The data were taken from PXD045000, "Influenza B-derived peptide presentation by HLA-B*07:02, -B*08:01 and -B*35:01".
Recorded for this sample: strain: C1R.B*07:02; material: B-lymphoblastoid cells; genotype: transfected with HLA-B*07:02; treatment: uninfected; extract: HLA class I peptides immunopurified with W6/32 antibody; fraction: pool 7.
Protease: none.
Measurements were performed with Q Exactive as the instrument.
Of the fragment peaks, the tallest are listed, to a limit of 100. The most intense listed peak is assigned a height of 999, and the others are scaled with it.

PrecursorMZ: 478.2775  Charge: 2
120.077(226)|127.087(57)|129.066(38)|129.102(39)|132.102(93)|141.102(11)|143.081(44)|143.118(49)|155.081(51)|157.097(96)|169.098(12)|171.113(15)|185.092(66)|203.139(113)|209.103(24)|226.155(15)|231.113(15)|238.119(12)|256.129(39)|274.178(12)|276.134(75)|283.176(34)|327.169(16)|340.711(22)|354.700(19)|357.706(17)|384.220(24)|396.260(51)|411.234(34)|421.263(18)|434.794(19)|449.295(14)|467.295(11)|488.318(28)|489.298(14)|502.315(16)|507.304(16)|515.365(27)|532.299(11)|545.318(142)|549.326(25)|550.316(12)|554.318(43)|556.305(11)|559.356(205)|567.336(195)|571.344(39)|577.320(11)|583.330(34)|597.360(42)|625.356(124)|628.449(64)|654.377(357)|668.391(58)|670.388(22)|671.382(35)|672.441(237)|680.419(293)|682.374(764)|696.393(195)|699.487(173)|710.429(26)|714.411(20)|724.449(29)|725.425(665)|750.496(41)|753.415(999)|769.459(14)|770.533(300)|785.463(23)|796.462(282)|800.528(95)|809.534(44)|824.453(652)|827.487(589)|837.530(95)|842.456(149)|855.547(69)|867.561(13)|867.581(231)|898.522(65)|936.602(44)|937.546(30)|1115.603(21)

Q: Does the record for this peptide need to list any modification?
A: None to report.

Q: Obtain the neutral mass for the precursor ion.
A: Using (m/z − 1.00728) × 2, the mass is 954.540 Da.

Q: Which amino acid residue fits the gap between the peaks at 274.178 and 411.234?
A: Delta = 137.056; match: histidine (H) (residue mass 137.059).

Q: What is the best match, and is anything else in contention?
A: GAFLRHAAL
Confidence: near certain, 99%
Other contenders: none found

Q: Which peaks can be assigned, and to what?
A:
y_1 +L: 132.102
y_2 +A: 203.139
y_3 +A: 274.178
y_4 +H: 411.234
y_5 +R: 567.336
y_6 +L: 680.419
y_6^2: 340.711
y_7 +F: 827.487
y_8 +A: 898.522
b_2 +GA: 129.066
b_3 +F: 276.134
b_5 +LR: 545.318
b_6 +H: 682.374
b_7 +A: 753.415
b_8 +A: 824.453
a_7: 725.425
a_8: 796.462
int. AA: 143.081
int. HA: 209.103
int. FLRH: 554.318
Looks chimeric with: GPKLASRIL, charge 2, m/z 477.81; its peaks: b_2 155.081, b_3 283.176, b_4 396.260, b_5 467.295, y_4 488.318, y_5 559.356, y_6 672.441, b_7 710.429